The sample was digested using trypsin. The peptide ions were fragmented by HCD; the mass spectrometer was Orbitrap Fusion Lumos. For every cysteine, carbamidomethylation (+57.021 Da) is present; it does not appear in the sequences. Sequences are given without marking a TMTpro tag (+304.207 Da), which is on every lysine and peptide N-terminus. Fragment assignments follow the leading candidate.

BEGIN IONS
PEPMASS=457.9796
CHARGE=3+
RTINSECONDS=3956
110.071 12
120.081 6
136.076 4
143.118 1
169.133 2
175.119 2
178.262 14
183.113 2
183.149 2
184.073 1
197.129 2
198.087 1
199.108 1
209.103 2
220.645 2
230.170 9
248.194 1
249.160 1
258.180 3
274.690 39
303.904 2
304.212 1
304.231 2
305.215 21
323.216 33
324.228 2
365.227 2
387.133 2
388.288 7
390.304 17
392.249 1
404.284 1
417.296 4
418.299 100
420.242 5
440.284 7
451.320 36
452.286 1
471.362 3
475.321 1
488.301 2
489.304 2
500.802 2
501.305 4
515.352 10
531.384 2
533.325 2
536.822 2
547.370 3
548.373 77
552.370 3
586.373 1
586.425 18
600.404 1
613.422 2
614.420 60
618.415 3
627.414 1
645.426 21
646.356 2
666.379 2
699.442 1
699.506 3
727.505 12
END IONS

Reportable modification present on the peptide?
Nope.

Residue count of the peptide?
A total of 7 residues.

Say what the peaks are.
169.133 (internal-PV-CO); 197.129 (internal-PV); 274.690 (y2++); 305.215 (whole tag); 323.216 (y3++); 390.304 (a1+); 418.299 (b1+); 451.320 (y1+); 515.352 (b2+); 548.373 (y2+); 586.425 (a3+); 614.420 (b3+); 627.414 (y3-H2O+); 645.426 (y3+); 699.506 (a4+); 727.505 (b4+)

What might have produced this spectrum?
* LPVLPPK, probability 98%

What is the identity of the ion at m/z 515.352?
Peak at m/z 515.352, assigned b2+: the first 2 residues (LP), charge 1+.